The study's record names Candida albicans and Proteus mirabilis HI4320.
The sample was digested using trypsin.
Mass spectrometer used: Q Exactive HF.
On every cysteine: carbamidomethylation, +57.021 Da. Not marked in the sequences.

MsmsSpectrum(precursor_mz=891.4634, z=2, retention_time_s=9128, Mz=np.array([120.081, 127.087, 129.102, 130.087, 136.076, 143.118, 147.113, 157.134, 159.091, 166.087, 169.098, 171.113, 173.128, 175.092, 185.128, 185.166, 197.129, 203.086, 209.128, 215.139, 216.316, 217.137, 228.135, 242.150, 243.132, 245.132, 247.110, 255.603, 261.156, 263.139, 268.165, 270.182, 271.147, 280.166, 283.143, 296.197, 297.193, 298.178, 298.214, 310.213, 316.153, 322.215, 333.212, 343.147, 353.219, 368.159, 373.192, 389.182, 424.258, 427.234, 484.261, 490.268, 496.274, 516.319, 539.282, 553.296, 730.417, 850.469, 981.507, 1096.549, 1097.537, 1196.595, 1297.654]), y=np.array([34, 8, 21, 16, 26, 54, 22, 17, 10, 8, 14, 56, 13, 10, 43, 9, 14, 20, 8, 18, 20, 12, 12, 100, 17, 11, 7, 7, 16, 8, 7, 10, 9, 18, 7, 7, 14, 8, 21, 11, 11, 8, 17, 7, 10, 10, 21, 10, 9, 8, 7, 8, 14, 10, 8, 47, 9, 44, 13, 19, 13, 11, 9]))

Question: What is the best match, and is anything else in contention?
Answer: GIAMLTVDMPSIGYSVK
P(correct): 99%

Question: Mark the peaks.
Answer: 147.113 is y_1, 333.212 is y_3, 496.274 is y_4, 553.296 is y_5, 850.469 is y_8, 981.507 is y_9, 1096.549 is y_10, 171.113 is b_2, 242.150 is b_3, 373.192 is b_4, 129.102 is y_1-H2O, 130.087 is y_1-NH3, 143.118 is a_2, 157.134 is internal IA-CO, 175.092 is internal AM-CO, 185.128 is internal IA, 197.129 is internal LT-H2O, 203.086 is internal AM, 215.139 is internal LT, 217.137 is internal ML-CO, 245.132 is internal ML, 280.166 is internal PSI-H2O, 298.178 is internal PSI, 316.153 is internal TVD, 136.076 is imm(Y)

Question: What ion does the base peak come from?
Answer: m/z 242.150 is labelled b_3, which refers to the first 3 residues (GIA), charge 1+.